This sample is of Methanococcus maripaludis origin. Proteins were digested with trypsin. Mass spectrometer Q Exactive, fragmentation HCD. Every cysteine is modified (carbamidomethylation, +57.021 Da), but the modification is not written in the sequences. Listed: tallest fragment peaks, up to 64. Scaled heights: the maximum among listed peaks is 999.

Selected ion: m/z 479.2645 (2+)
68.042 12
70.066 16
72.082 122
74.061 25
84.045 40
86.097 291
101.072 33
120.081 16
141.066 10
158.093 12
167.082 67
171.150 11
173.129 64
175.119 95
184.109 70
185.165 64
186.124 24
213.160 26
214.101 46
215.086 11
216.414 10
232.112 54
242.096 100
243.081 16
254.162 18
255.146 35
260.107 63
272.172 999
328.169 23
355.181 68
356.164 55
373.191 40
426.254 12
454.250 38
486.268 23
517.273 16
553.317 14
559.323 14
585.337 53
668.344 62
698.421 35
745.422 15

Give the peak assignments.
{"175.119": "y1 +R", "272.172": "y2 +P", "486.268": "y4 +VD", "585.337": "y5 +V", "698.421": "y6 +I", "260.107": "b2 +QM", "373.191": "b3 +I", "158.093": "y1-NH3", "254.162": "y2-H2O", "255.146": "y2-NH3", "242.096": "b2-H2O", "243.081": "b2-NH3", "355.181": "b3-H2O", "356.164": "b3-NH3", "454.250": "b4-H2O", "553.317": "b5-H2O", "668.344": "b6-H2O", "101.072": "a1", "232.112": "a2", "185.165": "internal-IV-CO", "213.160": "internal-IV", "70.066": "immonium P", "72.082": "immonium V", "84.045": "immonium Q-NH3", "86.097": "immonium L/I"}

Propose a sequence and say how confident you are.
QMIVVDPR, very high